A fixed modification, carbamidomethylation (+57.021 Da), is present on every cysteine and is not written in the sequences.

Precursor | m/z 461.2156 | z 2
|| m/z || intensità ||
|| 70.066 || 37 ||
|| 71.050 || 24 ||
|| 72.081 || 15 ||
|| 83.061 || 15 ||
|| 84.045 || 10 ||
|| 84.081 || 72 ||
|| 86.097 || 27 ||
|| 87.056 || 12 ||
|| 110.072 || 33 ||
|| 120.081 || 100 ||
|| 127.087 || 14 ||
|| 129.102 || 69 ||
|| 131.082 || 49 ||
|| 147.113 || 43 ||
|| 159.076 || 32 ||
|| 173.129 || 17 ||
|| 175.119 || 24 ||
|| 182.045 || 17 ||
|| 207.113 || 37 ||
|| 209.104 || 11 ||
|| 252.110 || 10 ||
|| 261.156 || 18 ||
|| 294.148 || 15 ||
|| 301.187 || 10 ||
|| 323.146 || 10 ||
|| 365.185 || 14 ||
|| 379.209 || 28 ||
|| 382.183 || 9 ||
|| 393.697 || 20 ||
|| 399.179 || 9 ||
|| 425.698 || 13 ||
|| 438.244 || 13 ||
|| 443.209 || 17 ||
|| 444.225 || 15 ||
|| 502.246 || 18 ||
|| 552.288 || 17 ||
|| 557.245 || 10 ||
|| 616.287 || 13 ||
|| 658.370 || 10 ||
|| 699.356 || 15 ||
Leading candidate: ASFNHAM[Oxidation]K
Estimated confidence: 99%
Other candidates: -
Molecular formula: C39H60N12O12S
Matched intensity: 63%
Backbone bonds with an ion: 7 of 7
Annotated peaks:
y1 +K: 147.11
y2 +M[Oxidation]: 294.15
y3 +A: 365.19
y4 +H: 502.25
y5 +N: 616.29
y6++ +F: 382.18
y7++ +S: 425.70
b2 +AS: 159.08
b5 +FNH: 557.25
y1-H2O: 129.10
y3-CH4SO: 301.19
y4-CH4SO: 438.24
y5-CH4SO: 552.29
y6-CH4SO: 699.36
y7-CH4SO++: 393.70
a2: 131.08
int. NHA: 323.15
int. FNH: 399.18
Imm-K-NH3: 84.08
Imm-N: 87.06
Imm-H: 110.07
Imm-F: 120.08

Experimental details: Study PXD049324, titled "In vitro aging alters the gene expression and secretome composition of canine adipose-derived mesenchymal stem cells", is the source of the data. The sample is from Canis lupus familiaris. Recorded for this sample: strain: adipose-derived mesenchymal stem cells; material: secretome (conditioned culture medium); health: healthy donor; medium: serum-free DMEM low glucose, 48 h; extract: TCA/deoxycholate protein precipitation, trypsin digest. Protein cleavage by trypsin. Acquisition instrument: Q Exactive Plus.